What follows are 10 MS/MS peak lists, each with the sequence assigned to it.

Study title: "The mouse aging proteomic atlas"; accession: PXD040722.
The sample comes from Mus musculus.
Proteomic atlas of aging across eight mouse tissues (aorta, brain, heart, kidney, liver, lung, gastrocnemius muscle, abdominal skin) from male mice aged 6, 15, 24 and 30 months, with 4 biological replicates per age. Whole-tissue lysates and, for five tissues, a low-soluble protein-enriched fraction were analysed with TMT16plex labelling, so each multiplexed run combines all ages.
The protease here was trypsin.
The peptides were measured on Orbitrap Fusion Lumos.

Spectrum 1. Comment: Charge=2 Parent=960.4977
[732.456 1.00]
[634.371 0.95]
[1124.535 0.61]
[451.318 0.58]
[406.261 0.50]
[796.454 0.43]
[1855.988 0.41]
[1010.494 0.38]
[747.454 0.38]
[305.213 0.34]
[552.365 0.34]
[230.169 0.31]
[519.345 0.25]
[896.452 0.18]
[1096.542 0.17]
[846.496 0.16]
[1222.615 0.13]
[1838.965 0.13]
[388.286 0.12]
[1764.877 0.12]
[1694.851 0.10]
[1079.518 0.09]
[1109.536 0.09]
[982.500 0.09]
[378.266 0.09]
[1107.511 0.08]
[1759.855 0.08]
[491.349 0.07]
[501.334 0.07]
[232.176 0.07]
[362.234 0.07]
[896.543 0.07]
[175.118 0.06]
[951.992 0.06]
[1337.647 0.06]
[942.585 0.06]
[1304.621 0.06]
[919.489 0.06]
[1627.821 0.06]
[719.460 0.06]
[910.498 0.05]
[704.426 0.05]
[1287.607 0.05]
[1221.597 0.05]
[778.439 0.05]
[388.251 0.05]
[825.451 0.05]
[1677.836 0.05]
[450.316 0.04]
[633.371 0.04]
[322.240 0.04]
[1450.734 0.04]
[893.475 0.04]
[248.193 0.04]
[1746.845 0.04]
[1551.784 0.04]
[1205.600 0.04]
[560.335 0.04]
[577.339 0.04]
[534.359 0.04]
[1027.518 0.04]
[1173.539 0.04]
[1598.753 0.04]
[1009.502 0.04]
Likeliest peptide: [+304.2071]-TIDLC[+45.9877]NNPM[+15.9949]TK[+304.2071]
P(correct): 90%
From protein: UDP-glucose:glycoprotein glucosyltransferase 1 (Uggt1, Q6P5E4)
Position in protein: 1489-1499
Ion assignments: 451.318 (y1) | 552.365 (y2) | 796.454 (y4) | 910.498 (y5) | 1173.539 (y7) | 406.261 (b1) | 519.345 (b2) | 634.371 (b3) | 747.454 (b4) | 896.452 (b5) | 1010.494 (b6) | 1124.535 (b7) | 1221.597 (b8) | 534.359 (y2-H2O) | 732.456 (y4-CH4SO) | 778.439 (y4-H2O) | 846.496 (y5-CH4SO) | 893.475 (y5-NH3) | 1109.536 (y7-CH4SO) | 1222.615 (y8-CH4SO) | 1337.647 (y9-CH4SO) | 1450.734 (y10-CH4SO) | 501.334 (b2-H2O) | 1107.511 (b7-NH3) | 1304.621 (b9-CH4SO) | 378.266 (a1) | 491.349 (a2) | 719.460 (a4) | 982.500 (a6) | 1096.542 (a7) | 305.213 (whole tag)

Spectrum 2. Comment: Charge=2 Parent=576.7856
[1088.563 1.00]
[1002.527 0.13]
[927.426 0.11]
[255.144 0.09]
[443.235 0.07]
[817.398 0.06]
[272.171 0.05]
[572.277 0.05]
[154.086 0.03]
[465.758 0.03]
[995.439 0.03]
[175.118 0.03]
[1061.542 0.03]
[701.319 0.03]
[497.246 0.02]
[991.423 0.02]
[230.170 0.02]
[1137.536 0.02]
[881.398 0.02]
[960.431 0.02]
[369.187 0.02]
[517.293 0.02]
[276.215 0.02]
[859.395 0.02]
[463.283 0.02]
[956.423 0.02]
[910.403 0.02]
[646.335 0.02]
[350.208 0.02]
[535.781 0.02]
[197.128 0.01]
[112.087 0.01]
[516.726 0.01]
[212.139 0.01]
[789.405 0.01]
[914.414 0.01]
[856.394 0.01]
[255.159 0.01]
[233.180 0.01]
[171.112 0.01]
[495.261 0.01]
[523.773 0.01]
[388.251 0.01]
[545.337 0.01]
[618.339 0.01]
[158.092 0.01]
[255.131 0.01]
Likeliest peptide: [TMTpro]-M[Oxidation]EEGNPR
P(correct): 99%
Explained intensity: 22%
From protein: Serine incorporator 3 (Serinc3, Q9QZI9)
Position in protein: 194-200
Residues whose order the peaks leave open: G4-N5
Ion assignments: 175.118 (y1) | 272.171 (y2) | 443.235 (y4) | 572.277 (y5) | 701.319 (y6) | 881.398 (b5) | 158.092 (y1-NH3) | 255.144 (y2-NH3) | 369.187 (y3-NH3) | 517.293 (b2-CH4SO) | 646.335 (b3-CH4SO) | 817.398 (b5-CH4SO) | 960.431 (b6-H2O) | 112.087 (Imm-R-NH3)

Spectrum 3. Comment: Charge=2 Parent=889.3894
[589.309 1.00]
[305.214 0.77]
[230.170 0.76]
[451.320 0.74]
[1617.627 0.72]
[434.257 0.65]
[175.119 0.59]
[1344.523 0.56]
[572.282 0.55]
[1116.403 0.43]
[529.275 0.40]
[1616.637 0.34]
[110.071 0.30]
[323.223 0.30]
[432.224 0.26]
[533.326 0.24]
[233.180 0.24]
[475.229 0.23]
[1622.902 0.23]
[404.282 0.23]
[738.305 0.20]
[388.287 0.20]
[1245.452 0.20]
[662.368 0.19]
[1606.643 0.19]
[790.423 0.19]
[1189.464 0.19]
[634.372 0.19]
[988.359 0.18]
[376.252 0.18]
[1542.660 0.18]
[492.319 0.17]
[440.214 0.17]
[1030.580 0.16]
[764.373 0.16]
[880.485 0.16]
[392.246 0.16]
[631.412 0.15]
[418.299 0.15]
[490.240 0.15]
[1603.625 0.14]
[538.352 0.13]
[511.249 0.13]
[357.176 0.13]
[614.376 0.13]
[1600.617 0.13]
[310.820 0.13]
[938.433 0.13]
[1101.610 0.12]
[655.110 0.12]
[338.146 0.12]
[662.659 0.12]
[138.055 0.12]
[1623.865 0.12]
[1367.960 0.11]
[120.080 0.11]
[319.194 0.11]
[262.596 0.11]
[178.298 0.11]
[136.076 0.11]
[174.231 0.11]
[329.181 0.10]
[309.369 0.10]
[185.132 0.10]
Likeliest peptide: [+304.2071]-EVEQC[+45.9877]TC[+45.9877]PPGYR
P(correct): 90%
From protein: Basement membrane-specific heparan sulfate proteoglycan core protein (Hspg2, Q05793)
Position in protein: 1122-1133
Ion assignments: 175.119 (y1) | 589.309 (y5) | 738.305 (y6) | 988.359 (y8) | 1116.403 (y9) | 1245.452 (y10) | 1344.523 (y11) | 434.257 (b1) | 533.326 (b2) | 662.368 (b3) | 790.423 (b4) | 1189.464 (b7) | 475.229 (y4-NH3) | 572.282 (y5-NH3) | 634.372 (a3) | 357.176 (int VEQ) | 136.076 (Imm-Y) | 305.214 (whole tag)

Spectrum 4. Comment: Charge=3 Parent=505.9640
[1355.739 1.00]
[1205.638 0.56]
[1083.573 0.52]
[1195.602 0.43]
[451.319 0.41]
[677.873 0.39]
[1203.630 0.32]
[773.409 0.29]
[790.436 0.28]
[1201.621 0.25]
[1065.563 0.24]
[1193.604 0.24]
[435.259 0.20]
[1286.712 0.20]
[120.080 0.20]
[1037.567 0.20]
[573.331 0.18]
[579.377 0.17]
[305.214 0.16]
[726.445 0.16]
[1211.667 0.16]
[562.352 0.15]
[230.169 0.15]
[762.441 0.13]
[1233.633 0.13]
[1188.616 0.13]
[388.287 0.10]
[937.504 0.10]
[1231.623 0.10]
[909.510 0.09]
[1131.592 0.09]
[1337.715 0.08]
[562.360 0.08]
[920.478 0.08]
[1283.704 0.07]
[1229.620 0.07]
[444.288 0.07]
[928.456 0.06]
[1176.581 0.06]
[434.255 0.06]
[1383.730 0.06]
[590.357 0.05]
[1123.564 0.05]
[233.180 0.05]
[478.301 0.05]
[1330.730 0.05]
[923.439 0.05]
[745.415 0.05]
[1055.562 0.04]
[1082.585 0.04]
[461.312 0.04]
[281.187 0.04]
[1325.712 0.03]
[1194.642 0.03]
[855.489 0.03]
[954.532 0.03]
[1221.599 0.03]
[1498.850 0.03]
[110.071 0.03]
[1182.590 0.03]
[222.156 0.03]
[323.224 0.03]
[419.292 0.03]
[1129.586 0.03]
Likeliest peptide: [TMTpro]-REAEFQK[TMTpro]
P(correct): 99%
Explained intensity: 33%
Residues whose order the peaks leave open: none
Ion assignments: 451.319 (y1) | 579.377 (y2) | 726.445 (y3) | 855.489 (y4) | 1055.562 (y6) | 461.312 (b1) | 590.357 (b2) | 790.436 (b4) | 937.504 (b5) | 1065.563 (b6) | 562.352 (y2-NH3) | 573.331 (b2-NH3) | 773.409 (b4-NH3) | 920.478 (b5-NH3) | 562.360 (a2) | 762.441 (a4) | 909.510 (a5) | 1037.567 (a6) | 120.080 (Imm-F) | 305.214 (whole tag)

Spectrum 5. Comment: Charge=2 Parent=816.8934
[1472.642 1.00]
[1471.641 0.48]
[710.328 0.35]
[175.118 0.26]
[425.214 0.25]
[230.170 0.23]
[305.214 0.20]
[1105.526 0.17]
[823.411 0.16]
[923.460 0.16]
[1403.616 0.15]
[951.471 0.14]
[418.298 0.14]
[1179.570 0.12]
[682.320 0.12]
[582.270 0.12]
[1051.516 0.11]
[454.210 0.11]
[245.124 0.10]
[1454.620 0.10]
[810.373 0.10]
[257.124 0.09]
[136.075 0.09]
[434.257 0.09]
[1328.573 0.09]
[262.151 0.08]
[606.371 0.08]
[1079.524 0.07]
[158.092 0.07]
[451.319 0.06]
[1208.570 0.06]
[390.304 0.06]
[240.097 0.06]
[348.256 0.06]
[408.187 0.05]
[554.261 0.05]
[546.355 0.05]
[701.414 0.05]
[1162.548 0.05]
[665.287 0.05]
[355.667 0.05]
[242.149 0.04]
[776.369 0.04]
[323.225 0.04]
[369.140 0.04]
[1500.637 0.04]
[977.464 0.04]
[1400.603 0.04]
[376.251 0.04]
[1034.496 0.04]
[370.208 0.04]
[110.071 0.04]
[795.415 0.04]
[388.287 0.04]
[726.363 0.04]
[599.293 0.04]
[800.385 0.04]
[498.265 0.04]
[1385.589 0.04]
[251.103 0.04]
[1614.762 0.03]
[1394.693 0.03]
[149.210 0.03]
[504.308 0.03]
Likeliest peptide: [+304.2071]-C[+45.9877]QQLQQEYSR
P(correct): 90%
From protein: CDK5 regulatory subunit-associated protein 3 (Cdk5rap3, Q99LM2)
Position in protein: 136-145
Ion assignments: 175.118 (y1) | 262.151 (y2) | 425.214 (y3) | 554.261 (y4) | 682.320 (y5) | 810.373 (y6) | 923.460 (y7) | 1051.516 (y8) | 1179.570 (y9) | 454.210 (b1) | 582.270 (b2) | 710.328 (b3) | 823.411 (b4) | 951.471 (b5) | 1079.524 (b6) | 1208.570 (b7) | 158.092 (y1-NH3) | 245.124 (y2-NH3) | 408.187 (y3-NH3) | 665.287 (y5-NH3) | 1034.496 (y8-NH3) | 1162.548 (y9-NH3) | 795.415 (a4) | 242.149 (int QL) | 251.103 (int YS) | 257.124 (int QQ) | 370.208 (int QQL) | 498.265 (int QQLQ) | 136.075 (Imm-Y) | 305.214 (whole tag)

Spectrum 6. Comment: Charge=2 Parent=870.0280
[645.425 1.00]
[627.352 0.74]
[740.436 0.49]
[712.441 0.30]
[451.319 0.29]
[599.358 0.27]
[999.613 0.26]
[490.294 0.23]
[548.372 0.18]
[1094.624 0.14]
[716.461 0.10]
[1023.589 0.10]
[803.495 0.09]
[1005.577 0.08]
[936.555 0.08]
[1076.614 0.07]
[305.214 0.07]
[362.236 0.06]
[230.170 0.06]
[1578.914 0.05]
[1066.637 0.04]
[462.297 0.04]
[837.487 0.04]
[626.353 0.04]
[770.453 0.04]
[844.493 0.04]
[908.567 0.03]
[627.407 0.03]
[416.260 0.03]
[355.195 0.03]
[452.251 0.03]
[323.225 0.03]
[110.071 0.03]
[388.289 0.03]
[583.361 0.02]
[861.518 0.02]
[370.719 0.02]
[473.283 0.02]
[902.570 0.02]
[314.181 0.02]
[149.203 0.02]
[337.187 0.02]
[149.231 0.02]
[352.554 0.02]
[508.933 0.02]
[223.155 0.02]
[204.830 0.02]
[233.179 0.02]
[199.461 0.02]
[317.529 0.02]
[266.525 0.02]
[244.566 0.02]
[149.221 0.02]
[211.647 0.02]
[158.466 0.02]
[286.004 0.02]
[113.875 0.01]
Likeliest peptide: [TMTpro]-GQHLPVSAPPK[TMTpro]
P(correct): 99%
Explained intensity: 86%
From protein: Titin (Ttn, A2ASS6)
Position in protein: 34498-34508
Residues whose order the peaks leave open: none
Ion assignments: 451.319 (y1) | 548.372 (y2) | 645.425 (y3) | 716.461 (y4) | 803.495 (y5) | 999.613 (y7) | 362.236 (b1) | 490.294 (b2) | 627.352 (b3) | 740.436 (b4) | 837.487 (b5) | 936.555 (b6) | 1023.589 (b7) | 1094.624 (b8) | 1005.577 (b7-H2O) | 1076.614 (b8-H2O) | 462.297 (a2) | 599.358 (a3) | 712.441 (a4) | 908.567 (a6) | 1066.637 (a8) | 861.518 (prec-NH3++) | 355.195 (int PVSA) | 452.251 (int PVSAP) | 110.071 (Imm-H) | 305.214 (whole tag)

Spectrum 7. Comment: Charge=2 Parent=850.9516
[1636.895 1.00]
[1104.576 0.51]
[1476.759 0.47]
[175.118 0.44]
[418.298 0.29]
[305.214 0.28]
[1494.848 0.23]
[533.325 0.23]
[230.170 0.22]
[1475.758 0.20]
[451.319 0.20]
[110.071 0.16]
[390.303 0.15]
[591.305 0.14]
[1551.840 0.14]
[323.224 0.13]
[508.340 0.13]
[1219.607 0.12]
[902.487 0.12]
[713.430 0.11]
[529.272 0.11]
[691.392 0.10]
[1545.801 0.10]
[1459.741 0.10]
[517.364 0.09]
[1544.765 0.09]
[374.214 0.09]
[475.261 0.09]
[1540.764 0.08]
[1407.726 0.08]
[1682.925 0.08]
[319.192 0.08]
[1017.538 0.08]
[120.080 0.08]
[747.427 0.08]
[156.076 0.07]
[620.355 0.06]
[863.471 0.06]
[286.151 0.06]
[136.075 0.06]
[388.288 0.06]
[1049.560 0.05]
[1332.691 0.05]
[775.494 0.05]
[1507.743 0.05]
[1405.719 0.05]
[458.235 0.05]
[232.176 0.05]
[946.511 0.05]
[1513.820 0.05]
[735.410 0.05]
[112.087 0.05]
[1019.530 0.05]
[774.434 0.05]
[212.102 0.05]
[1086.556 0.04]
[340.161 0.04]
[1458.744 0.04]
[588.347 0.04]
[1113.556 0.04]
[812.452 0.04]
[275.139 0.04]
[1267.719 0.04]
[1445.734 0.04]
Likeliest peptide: [TMTpro]-LDSAM[Oxidation]QFLTAQR
P(correct): 99%
Explained intensity: 39%
Residues whose order the peaks leave open: A10-Q11
Ion assignments: 175.118 (y1) | 374.214 (y3) | 475.261 (y4) | 588.347 (y5) | 735.410 (y6) | 863.471 (y7) | 418.298 (b1) | 533.325 (b2) | 620.355 (b3) | 691.392 (b4) | 1113.556 (b7) | 286.151 (y2-NH3) | 458.235 (y4-NH3) | 946.511 (y8-CH4SO) | 1017.538 (y9-CH4SO) | 1104.576 (y10-CH4SO) | 1219.607 (y11-CH4SO) | 774.434 (b5-CH4SO) | 902.487 (b6-CH4SO) | 1049.560 (b7-CH4SO) | 390.303 (a1) | 112.087 (Imm-R-NH3) | 120.080 (Imm-F) | 305.214 (whole tag)

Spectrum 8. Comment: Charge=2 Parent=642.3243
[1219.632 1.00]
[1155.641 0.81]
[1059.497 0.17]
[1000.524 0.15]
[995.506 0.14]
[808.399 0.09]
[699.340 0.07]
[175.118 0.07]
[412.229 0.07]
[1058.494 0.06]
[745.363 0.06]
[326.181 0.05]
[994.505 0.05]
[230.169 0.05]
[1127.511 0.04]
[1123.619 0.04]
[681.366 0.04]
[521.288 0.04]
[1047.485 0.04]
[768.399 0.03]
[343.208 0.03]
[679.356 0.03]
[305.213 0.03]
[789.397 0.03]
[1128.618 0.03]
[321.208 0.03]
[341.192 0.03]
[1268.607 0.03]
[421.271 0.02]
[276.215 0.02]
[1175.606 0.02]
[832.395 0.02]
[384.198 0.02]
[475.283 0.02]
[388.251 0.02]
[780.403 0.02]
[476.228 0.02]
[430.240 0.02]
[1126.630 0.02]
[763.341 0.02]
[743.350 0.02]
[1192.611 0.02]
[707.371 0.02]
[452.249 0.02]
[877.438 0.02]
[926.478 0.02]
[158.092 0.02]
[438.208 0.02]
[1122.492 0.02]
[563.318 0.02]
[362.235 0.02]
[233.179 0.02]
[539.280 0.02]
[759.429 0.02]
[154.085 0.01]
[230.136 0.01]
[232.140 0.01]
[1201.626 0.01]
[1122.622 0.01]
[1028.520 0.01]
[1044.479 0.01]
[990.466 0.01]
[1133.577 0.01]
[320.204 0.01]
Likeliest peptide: [TMTpro]-M[Oxidation]SPAM[Oxidation]SPAR
P(correct): 90%
Explained intensity: 14%
From protein: Titin (Ttn, A2ASS6)
Position in protein: 1419-1427
Residues whose order the peaks leave open: P3-A4, P7-A8
Ion assignments: 175.118 (y1) | 343.208 (y3) | 430.240 (y4) | 745.363 (y7) | 832.395 (y8) | 452.249 (b1) | 539.280 (b2) | 707.371 (b4) | 158.092 (y1-NH3) | 326.181 (y3-NH3) | 412.229 (y4-H2O) | 681.366 (y7-CH4SO) | 768.399 (y8-CH4SO) | 475.283 (b2-CH4SO) | 877.438 (b6-CH4SO) | 305.213 (whole tag)

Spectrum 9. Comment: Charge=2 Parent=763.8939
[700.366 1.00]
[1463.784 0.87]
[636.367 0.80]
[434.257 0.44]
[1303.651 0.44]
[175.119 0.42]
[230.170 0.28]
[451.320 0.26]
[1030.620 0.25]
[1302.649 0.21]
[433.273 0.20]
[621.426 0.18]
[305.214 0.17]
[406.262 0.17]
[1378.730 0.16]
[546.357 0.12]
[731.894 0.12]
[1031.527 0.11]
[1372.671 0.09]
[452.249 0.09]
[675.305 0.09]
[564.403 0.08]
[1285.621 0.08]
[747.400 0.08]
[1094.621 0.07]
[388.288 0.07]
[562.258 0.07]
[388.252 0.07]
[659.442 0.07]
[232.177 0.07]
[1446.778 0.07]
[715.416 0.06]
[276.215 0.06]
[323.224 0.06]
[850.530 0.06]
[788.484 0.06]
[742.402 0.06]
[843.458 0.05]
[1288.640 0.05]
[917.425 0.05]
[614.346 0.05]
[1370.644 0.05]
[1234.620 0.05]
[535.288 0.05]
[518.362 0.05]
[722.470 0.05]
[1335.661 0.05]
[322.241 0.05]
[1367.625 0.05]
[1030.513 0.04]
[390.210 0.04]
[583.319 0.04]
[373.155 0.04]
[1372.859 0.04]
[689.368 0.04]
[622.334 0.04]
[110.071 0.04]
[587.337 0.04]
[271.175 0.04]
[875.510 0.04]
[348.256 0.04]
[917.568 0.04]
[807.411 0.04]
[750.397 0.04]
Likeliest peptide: [TMTpro]-QILESM[Oxidation]QSDR
P(correct): 90%
Explained intensity: 16%
From protein: Golgin subfamily A member 2 (Golga2, Q921M4)
Position in protein: 523-532
Residues whose order the peaks leave open: M6-D9
Ion assignments: 175.119 (y1) | 433.273 (b1) | 546.357 (b2) | 659.442 (b3) | 788.484 (b4) | 875.510 (b5) | 675.305 (y6-CH4SO) | 917.425 (y8-CH4SO) | 1030.513 (y9-CH4SO) | 518.362 (a2) | 731.894 (prec-CH4SO++) | 305.214 (whole tag)

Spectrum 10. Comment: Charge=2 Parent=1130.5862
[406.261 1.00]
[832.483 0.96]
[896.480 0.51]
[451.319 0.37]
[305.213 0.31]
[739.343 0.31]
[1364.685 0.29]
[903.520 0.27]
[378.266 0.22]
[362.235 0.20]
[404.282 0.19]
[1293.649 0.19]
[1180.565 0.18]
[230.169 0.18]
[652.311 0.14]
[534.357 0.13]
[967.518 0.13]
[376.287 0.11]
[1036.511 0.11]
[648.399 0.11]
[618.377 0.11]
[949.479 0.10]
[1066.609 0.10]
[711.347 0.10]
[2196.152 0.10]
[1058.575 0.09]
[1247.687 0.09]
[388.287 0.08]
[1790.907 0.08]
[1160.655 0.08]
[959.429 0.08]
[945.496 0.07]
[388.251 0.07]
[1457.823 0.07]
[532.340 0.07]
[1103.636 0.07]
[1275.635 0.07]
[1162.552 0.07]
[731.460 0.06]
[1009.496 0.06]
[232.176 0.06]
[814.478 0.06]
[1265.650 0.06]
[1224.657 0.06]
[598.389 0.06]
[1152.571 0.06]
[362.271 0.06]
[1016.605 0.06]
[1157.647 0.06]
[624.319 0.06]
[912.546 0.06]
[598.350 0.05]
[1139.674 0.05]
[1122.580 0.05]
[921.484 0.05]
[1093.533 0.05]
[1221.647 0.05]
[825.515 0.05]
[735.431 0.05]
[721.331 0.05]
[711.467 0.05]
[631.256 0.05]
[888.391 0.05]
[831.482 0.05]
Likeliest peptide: [+304.2071]-TPC[+45.9877]SPLSGSLAPSNM[+15.9949]K[+304.2071]
P(correct): 90%
From protein: Antigen peptide transporter 1 (Tap1, P21958)
Position in protein: 461-476
Ion assignments: 451.319 (y1) | 598.350 (y2) | 896.480 (y5) | 967.518 (y6) | 1224.657 (y9) | 406.261 (b1) | 652.311 (b3) | 739.343 (b4) | 949.479 (b6) | 1036.511 (b7) | 1093.533 (b8) | 1180.565 (b9) | 1293.649 (b10) | 1364.685 (b11) | 534.357 (y2-CH4SO) | 648.399 (y3-CH4SO) | 735.431 (y4-CH4SO) | 832.483 (y5-CH4SO) | 903.520 (y6-CH4SO) | 1016.605 (y7-CH4SO) | 1103.636 (y8-CH4SO) | 1160.655 (y9-CH4SO) | 1247.687 (y10-CH4SO) | 1457.823 (y12-CH4SO) | 1790.907 (y15-CH4SO) | 721.331 (b4-H2O) | 1162.552 (b9-H2O) | 1275.635 (b10-H2O) | 378.266 (a1) | 624.319 (a3) | 711.347 (a4) | 921.484 (a6) | 1152.571 (a9) | 1265.650 (a10) | 631.256 (int PC[+45.9877]SPLS) | 305.213 (whole tag)